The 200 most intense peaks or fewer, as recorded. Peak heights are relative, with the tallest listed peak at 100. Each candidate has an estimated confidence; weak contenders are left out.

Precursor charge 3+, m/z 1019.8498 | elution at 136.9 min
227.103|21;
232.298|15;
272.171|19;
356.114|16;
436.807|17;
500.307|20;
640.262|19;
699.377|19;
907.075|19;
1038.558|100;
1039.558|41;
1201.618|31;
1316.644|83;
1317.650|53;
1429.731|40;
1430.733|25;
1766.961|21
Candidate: QRDPETGQQSLLFQIDYPEIAEGIGPR
Estimated confidence: 60%
Close rivals: none of these [40%]
Peak identities: int PE = 227.10; y2 = 272.17; y7 = 699.38; y10 = 1038.56; y10 M+1 = 1039.56; y11 = 1201.62; y12 = 1316.64; y12 M+1 = 1317.65; y13 = 1429.73; y13 M+1 = 1430.73

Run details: Organism: Sparus aurata. Digestion enzyme: trypsin. Acquisition instrument: Q Exactive.